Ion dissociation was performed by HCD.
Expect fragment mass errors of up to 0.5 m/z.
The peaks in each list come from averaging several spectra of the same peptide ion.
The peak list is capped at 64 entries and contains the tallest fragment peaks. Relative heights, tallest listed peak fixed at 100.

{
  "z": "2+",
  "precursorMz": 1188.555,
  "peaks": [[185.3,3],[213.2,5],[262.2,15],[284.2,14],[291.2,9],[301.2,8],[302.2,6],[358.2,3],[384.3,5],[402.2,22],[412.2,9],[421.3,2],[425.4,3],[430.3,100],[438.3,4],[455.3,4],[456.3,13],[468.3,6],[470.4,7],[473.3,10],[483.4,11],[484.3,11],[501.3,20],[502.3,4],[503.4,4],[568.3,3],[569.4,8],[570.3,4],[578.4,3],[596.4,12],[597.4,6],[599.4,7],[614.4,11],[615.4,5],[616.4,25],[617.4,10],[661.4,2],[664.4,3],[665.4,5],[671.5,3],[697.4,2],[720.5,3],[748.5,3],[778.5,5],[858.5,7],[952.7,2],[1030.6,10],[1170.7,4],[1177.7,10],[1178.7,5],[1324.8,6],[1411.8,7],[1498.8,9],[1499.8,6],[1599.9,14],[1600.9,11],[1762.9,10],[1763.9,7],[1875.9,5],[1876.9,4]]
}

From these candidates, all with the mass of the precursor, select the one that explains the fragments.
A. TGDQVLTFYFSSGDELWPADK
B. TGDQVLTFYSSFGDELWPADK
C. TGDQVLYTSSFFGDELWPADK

Option C. Matched b and y ions: 10 for A, 11 for B and 15 for C.

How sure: high
What each peak is:
262.2: y2
430.3: y4
616.4: y5
858.5: y7
1030.6: y9
1177.7: y10
1324.8: y11
1411.8: y12
1498.8: y13
1599.9: y14
1762.9: y15
1875.9: y16
402.2: b4
501.3: b5
614.4: b6
412.2: y4-H2O
599.4: y5-NH3
697.4: y12-H2O^2
384.3: b4-H2O
483.4: b5-H2O
484.3: b5-NH3
596.4: b6-H2O
473.3: a5
502.3: b5 isotope
615.4: b6 isotope
617.4: y5 isotope
1178.7: y10 isotope
1499.8: y13 isotope
1600.9: y14 isotope
1763.9: y15 isotope
1876.9: y16 isotope